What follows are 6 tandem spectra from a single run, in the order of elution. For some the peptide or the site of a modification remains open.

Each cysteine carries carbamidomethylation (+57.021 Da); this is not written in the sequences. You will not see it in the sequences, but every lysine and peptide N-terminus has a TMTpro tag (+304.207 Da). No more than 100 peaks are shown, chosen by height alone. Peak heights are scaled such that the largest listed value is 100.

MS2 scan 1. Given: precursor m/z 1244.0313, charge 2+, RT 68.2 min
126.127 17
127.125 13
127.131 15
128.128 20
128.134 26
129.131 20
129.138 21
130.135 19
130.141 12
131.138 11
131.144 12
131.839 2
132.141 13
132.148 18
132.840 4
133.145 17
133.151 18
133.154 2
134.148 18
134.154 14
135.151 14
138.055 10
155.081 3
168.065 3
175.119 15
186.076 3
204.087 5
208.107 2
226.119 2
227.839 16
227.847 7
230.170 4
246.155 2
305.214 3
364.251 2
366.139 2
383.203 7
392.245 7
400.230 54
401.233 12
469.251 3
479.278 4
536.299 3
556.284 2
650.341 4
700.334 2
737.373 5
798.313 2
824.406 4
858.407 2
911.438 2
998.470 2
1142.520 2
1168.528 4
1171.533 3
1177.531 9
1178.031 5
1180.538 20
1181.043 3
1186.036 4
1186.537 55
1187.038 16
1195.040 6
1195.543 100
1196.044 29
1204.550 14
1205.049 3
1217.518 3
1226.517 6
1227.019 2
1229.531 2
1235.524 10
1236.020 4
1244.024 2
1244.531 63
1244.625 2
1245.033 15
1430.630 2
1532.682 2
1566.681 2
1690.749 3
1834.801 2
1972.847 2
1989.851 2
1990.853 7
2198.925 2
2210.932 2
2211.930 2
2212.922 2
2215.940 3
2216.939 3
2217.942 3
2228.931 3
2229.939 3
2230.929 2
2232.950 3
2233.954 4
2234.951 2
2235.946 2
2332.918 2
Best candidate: SSGNSSSSGSGSGSTSAGSSS[+79.9663]PGAR [98%]
Modifications: phosphorylation on S21 | Mass error: +0.1 ppm | Matched intensity: 50%
Fragment ions:
mz,ion
175.12,y1
246.16,y2
400.23,y4
798.31,y8
392.25,b1
479.28,b2
536.30,b3
650.34,b4
737.37,b5
824.41,b6
911.44,b7
998.47,b8
1142.52,b10
1430.63,b14
383.20,y4-NH3
469.25,y5-H3PO4
556.28,y6-H3PO4
700.33,y8-H3PO4
858.41,y10-H3PO4
1989.85,b21-H3PO4
364.25,a1
1195.04,parent-H3PO4(2+)
1235.52,parent-NH3(2+)
1244.02,parent(2+)
226.12,PGA internal
305.21,whole tag
126.13,reporter ion
127.13,reporter ion
127.13,reporter ion
128.13,reporter ion
128.13,reporter ion
129.13,reporter ion
129.14,reporter ion
130.14,reporter ion
130.14,reporter ion
131.14,reporter ion
131.14,reporter ion
132.14,reporter ion
132.15,reporter ion
133.15,reporter ion
133.15,reporter ion
133.15,reporter ion
134.15,reporter ion
134.15,reporter ion
135.15,reporter ion
401.23,y4 M+1
1236.02,parent-NH3(2+) M+1

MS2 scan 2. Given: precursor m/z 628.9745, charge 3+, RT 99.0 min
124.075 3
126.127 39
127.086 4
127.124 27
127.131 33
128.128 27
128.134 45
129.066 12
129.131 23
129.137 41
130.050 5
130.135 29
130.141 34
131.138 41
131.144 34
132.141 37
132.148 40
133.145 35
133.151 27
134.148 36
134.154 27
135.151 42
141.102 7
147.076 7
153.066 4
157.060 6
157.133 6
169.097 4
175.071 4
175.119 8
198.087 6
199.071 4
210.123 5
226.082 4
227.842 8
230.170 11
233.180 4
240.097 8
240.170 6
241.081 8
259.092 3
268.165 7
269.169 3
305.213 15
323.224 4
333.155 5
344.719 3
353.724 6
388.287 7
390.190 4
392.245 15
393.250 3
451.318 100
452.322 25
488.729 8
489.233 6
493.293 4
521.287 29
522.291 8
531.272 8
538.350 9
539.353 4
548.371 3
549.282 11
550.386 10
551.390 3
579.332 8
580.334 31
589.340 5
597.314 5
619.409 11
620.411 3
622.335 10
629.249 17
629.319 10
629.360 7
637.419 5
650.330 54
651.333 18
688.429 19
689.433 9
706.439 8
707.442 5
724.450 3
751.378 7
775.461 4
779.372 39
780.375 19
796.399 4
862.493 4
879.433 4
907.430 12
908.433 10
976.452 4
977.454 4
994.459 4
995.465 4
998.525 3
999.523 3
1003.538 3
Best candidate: SEEEQSSS[+79.9663]SVK [25%]; or SEEEQS[+79.9663]SSSVK [25%]; or SEEEQSS[+79.9663]SSVK [25%]; or SEEEQSSSS[+79.9663]VK [20%]
Fragment ions, taking the likeliest candidate:
mz,ion
451.32,y1
550.39,y2
637.42,y3
392.25,b1
521.29,b2
650.33,b3
779.37,b4
907.43,b5
994.46,b6
619.41,y3-H2O
706.44,y4-H3PO4
353.72,y4-H3PO4(2+)
976.45,b6-H2O
493.29,a2
622.34,a3
751.38,a4
879.43,a5
147.08,SS-CO internal
157.06,SS-H2O internal
175.07,SS internal
241.08,EE-H2O internal
259.09,EE internal
305.21,whole tag
126.13,reporter ion
127.12,reporter ion
127.13,reporter ion
128.13,reporter ion
128.13,reporter ion
129.13,reporter ion
129.14,reporter ion
130.14,reporter ion
130.14,reporter ion
131.14,reporter ion
131.14,reporter ion
132.14,reporter ion
132.15,reporter ion
133.15,reporter ion
133.15,reporter ion
134.15,reporter ion
134.15,reporter ion
135.15,reporter ion
393.25,b1 M+1
452.32,y1 M+1
522.29,b2 M+1
551.39,y2 M+1
620.41,y3-H2O M+1
651.33,b3 M+1
707.44,y4-H3PO4 M+1
780.38,b4 M+1
908.43,b5 M+1
977.45,b6-H2O M+1
995.47,b6 M+1

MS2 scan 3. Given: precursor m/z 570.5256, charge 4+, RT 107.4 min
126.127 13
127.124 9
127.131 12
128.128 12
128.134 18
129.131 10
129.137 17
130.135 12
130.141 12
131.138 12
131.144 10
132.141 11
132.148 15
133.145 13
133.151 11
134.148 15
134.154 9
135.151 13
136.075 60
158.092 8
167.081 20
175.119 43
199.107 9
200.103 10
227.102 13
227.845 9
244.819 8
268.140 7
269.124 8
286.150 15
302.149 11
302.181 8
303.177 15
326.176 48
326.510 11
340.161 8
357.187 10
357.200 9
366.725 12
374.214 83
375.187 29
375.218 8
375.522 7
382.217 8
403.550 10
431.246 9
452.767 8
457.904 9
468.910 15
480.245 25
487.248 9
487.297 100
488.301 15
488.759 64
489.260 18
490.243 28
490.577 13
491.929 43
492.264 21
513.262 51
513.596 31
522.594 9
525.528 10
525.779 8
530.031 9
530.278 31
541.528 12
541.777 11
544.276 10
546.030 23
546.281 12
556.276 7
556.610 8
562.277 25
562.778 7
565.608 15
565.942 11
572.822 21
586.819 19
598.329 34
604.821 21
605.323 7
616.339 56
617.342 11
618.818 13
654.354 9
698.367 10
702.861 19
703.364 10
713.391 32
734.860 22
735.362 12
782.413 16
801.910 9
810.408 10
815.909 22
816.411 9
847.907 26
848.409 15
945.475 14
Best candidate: RRDEDM[+15.9949]LYS[+79.9663]PELAQR [99%]
Modifications: oxidation on M6 and phosphorylation on S9 | Mass error: -0.2 ppm | Matched intensity: 65%
Fragment ions:
mz,ion
175.12,y1
303.18,y2
374.21,y3
487.30,y4
616.34,y5
713.39,y6
357.20,y6(2+)
366.73,b3(2+)
244.82,b3(3+)
431.25,b4(2+)
488.76,b5(2+)
326.18,b5(3+)
562.28,b6(2+)
375.19,b6(3+)
618.82,b7(2+)
158.09,y1-NH3
286.15,y2-NH3
357.19,y3-NH3
598.33,y5-H2O
782.41,y7-H3PO4
945.48,y8-H3PO4
480.25,b5-NH3(2+)
734.86,b9-H3PO4(2+)
847.91,b11-H3PO4(2+)
546.03,parent-H3PO4(4+)
199.11,PE-CO internal
200.10,AQ internal
227.10,PE internal
136.08,imm. Y
126.13,reporter ion
127.12,reporter ion
127.13,reporter ion
128.13,reporter ion
128.13,reporter ion
129.13,reporter ion
129.14,reporter ion
130.14,reporter ion
130.14,reporter ion
131.14,reporter ion
131.14,reporter ion
132.14,reporter ion
132.15,reporter ion
133.15,reporter ion
133.15,reporter ion
134.15,reporter ion
134.15,reporter ion
135.15,reporter ion
326.51,b5(3+) M+1
375.22,y3 M+1
375.52,b6(3+) M+1
488.30,y4 M+1
489.26,b5(2+) M+1
546.28,parent-H3PO4(4+) M+1
562.78,b6(2+) M+1
617.34,y5 M+1
735.36,b9-H3PO4(2+) M+1
848.41,b11-H3PO4(2+) M+1

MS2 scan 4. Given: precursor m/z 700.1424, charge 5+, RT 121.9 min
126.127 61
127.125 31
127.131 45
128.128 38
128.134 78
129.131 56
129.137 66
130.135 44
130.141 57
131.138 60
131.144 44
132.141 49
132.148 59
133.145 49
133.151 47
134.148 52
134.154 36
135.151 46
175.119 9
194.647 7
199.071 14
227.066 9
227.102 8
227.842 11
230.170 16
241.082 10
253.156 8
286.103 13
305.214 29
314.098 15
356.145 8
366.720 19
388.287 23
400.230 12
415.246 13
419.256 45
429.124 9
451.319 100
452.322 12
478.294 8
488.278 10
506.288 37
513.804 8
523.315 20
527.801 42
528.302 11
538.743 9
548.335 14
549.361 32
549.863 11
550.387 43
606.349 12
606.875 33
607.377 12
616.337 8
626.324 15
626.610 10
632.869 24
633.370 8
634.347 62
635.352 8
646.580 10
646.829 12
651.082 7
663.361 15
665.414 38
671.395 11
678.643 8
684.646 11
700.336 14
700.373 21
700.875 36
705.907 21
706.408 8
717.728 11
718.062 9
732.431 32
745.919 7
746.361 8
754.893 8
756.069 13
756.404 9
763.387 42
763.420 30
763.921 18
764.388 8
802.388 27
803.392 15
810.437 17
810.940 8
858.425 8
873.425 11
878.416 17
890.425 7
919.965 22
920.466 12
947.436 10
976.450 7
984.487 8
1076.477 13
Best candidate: RVGDPPQPLPEEPM[+15.9949]EVQGAERAS[+79.9663]PEPQR [90%]
Modifications: oxidation on M14 and phosphorylation on S23 | Mass error: -0.6 ppm | Matched intensity: 51%
Fragment ions:
mz,ion
175.12,y1
400.23,y3
626.32,y5
626.61,y16(3+)
732.43,b4
366.72,b4(2+)
415.25,b5(2+)
527.80,b7(2+)
632.87,b9(2+)
745.92,b11(2+)
810.44,b12(2+)
890.43,y16-H3PO4(2+)
305.21,whole tag
126.13,reporter ion
127.13,reporter ion
127.13,reporter ion
128.13,reporter ion
128.13,reporter ion
129.13,reporter ion
129.14,reporter ion
130.14,reporter ion
130.14,reporter ion
131.14,reporter ion
131.14,reporter ion
132.14,reporter ion
132.15,reporter ion
133.15,reporter ion
133.15,reporter ion
134.15,reporter ion
134.15,reporter ion
135.15,reporter ion
528.30,b7(2+) M+1
633.37,b9(2+) M+1
810.94,b12(2+) M+1

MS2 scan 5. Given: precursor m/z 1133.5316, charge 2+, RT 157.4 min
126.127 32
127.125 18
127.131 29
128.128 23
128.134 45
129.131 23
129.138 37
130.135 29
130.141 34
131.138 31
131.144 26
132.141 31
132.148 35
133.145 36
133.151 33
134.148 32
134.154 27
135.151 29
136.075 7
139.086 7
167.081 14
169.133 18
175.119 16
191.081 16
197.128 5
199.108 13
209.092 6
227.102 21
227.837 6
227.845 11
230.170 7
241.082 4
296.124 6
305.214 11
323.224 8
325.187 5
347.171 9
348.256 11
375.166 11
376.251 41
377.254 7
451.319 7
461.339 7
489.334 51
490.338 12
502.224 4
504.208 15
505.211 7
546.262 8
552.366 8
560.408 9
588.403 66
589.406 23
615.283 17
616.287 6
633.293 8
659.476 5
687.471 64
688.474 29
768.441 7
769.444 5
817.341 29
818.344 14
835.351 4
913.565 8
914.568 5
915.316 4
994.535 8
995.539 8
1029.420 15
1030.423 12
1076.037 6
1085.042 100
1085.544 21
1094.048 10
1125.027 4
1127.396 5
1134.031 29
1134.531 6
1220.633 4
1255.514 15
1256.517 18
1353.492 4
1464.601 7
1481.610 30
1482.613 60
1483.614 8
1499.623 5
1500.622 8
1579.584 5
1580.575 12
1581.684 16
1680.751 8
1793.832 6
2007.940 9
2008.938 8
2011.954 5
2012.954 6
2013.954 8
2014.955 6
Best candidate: ALVVPEPEPDSDS[+79.9663]NQER [95%]; or ALVVPEPEPDS[+79.9663]DSNQER [5%]
Modifications: phosphorylation on S13 | Mass error: -0.0 ppm | Matched intensity: 68%
Fragment ions, taking the likeliest candidate:
mz,ion
175.12,y1
546.26,y4
915.32,y7
1127.40,y9
1353.49,y11
1579.58,y13
376.25,b1
489.33,b2
588.40,b3
687.47,b4
913.57,b6
615.28,y5-H3PO4
817.34,y7-H3PO4
1029.42,y9-H3PO4
1255.51,y11-H3PO4
1481.61,y13-H3PO4
348.26,a1
461.34,a2
560.41,a3
659.48,a4
169.13,VP-CO internal
197.13,VP internal
199.11,PE-CO internal
209.09,PE-H2O internal
227.10,PE internal
305.21,whole tag
126.13,reporter ion
127.13,reporter ion
127.13,reporter ion
128.13,reporter ion
128.13,reporter ion
129.13,reporter ion
129.14,reporter ion
130.14,reporter ion
130.14,reporter ion
131.14,reporter ion
131.14,reporter ion
132.14,reporter ion
132.15,reporter ion
133.15,reporter ion
133.15,reporter ion
134.15,reporter ion
134.15,reporter ion
135.15,reporter ion
377.25,b1 M+1
490.34,b2 M+1
589.41,b3 M+1
616.29,y5-H3PO4 M+1
688.47,b4 M+1
818.34,y7-H3PO4 M+1
914.57,b6 M+1
1030.42,y9-H3PO4 M+1
1256.52,y11-H3PO4 M+1

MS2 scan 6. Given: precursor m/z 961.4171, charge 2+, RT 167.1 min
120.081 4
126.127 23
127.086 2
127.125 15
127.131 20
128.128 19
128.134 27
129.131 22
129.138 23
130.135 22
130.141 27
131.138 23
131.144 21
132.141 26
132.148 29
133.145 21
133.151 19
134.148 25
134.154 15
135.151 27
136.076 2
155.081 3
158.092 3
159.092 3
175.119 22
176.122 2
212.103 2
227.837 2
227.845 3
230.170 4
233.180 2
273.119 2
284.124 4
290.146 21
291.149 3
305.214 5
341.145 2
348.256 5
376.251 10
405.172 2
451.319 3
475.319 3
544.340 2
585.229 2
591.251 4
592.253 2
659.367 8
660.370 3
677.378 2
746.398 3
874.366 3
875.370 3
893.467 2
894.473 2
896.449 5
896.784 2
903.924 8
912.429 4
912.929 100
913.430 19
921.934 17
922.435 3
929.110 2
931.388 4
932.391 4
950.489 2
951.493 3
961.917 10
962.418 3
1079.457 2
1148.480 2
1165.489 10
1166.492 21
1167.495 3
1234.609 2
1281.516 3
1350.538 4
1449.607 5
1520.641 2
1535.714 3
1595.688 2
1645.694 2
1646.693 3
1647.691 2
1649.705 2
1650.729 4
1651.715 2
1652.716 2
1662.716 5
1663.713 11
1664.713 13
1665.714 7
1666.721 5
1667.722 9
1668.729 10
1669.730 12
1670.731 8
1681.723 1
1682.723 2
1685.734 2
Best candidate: AVS[+79.9663]DSFGPGEWDDR [80%]; or AVSDS[+79.9663]FGPGEWDDR [20%]
Fragment ions, taking the likeliest candidate:
mz,ion
175.12,y1
290.15,y2
405.17,y3
591.25,y4
874.37,y7
931.39,y8
1165.49,y10
376.25,b1
475.32,b2
158.09,y1-NH3
273.12,y2-NH3
544.34,b3-H3PO4
659.37,b4-H3PO4
746.40,b5-H3PO4
893.47,b6-H3PO4
950.49,b7-H3PO4
348.26,a1
912.43,parent-H3PO4(2+)
212.10,GPG internal
284.12,PGE internal
341.15,GPGE internal
585.23,PGEWD internal
120.08,imm. F
159.09,imm. W
305.21,whole tag
126.13,reporter ion
127.13,reporter ion
127.13,reporter ion
128.13,reporter ion
128.13,reporter ion
129.13,reporter ion
129.14,reporter ion
130.14,reporter ion
130.14,reporter ion
131.14,reporter ion
131.14,reporter ion
132.14,reporter ion
132.15,reporter ion
133.15,reporter ion
133.15,reporter ion
134.15,reporter ion
134.15,reporter ion
135.15,reporter ion
176.12,y1 M+1
291.15,y2 M+1
592.25,y4 M+1
660.37,b4-H3PO4 M+1
875.37,y7 M+1
894.47,b6-H3PO4 M+1
951.49,b7-H3PO4 M+1

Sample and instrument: organism=Homo sapiens. Recorded for this sample: method: TMTpro 18-plex, Orbitrap HCD MS2. Digestion of the proteins employed trypsin. Which fragmentation method? HCD.